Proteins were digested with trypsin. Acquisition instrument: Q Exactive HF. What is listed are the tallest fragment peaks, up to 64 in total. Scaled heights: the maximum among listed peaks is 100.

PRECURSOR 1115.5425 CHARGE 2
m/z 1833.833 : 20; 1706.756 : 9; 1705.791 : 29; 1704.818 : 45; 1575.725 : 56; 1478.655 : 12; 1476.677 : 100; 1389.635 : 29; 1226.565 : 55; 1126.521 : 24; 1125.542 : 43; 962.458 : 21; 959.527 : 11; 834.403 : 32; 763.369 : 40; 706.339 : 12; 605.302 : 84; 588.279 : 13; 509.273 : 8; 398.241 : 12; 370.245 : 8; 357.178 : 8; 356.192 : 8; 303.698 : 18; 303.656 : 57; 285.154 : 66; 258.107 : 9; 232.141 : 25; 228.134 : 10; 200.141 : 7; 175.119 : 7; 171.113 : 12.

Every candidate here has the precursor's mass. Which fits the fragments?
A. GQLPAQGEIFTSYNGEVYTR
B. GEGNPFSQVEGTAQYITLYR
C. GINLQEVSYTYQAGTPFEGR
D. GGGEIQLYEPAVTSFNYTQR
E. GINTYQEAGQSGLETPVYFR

Answer: C
Matched b and y ions stand at 1 for A, 1 for B, 16 for C, 2 for D and 3 for E.

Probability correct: 0.99
Annotation: [(171.113, "b2"), (175.119, "y1"), (228.134, "int(IN)"), (232.141, "y2"), (258.107, "int(QE)"), (285.154, "b3"), (356.192, "int(NLQ)"), (357.178, "int(QEV)"), (370.245, "a4"), (398.241, "b4"), (509.273, "b5-17"), (588.279, "y5-17"), (605.302, "y5"), (706.339, "y6"), (763.369, "y7"), (834.403, "y8"), (962.458, "y9"), (1125.542, "y10"), (1226.565, "y11"), (1389.635, "y12"), (1476.677, "y13"), (1575.725, "y14"), (1704.818, "y15"), (1705.791, "b16-17")]